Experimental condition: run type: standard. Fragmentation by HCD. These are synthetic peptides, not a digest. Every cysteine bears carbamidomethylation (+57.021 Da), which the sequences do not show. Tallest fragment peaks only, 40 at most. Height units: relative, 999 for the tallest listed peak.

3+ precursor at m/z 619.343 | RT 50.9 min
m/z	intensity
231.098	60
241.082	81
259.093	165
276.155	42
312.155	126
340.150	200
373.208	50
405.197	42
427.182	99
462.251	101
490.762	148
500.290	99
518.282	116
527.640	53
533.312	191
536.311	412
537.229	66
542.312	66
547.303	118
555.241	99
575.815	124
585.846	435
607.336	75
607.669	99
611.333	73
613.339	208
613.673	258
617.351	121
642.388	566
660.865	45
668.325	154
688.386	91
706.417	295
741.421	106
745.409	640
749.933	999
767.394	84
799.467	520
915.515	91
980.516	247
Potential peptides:
1. EEVSQLVRGLGAVLEEK - high
Chemical formula: C80H138N22O28
Calculated mass: 1855.0051 Da
Bond coverage: 13 of 16
Precursor neutral mass: 1855.007 Da
Stretches of unproven order: G9-L10, E16-K17
Ions assigned: {"231.098": "a2", "241.082": "b2-H2O", "259.093": "b2", "276.155": "y2", "340.150": "b3-H2O", "373.208": "y7²⁺", "405.197": "y3", "427.182": "b4-H2O", "462.251": "b8-H2O²⁺", "490.762": "b9-H2O²⁺", "500.290": "y14³⁺", "518.282": "y4", "533.312": "y15³⁺", "536.311": "y10²⁺", "547.303": "b10-H2O²⁺", "555.241": "b5-H2O", "575.815": "b11-H2O²⁺", "585.846": "y11²⁺", "611.333": "b12-H2O²⁺", "613.339": "parent-H2O³⁺", "613.673": "parent-NH3³⁺", "617.351": "y5", "642.388": "y12²⁺", "660.865": "b13-H2O²⁺", "668.325": "b6-H2O", "688.386": "y6", "706.417": "y13²⁺", "741.421": "y14-NH3²⁺", "745.409": "y7", "749.933": "y14²⁺", "767.394": "b7-H2O", "799.467": "y15²⁺", "915.515": "y9", "980.516": "b9-H2O"}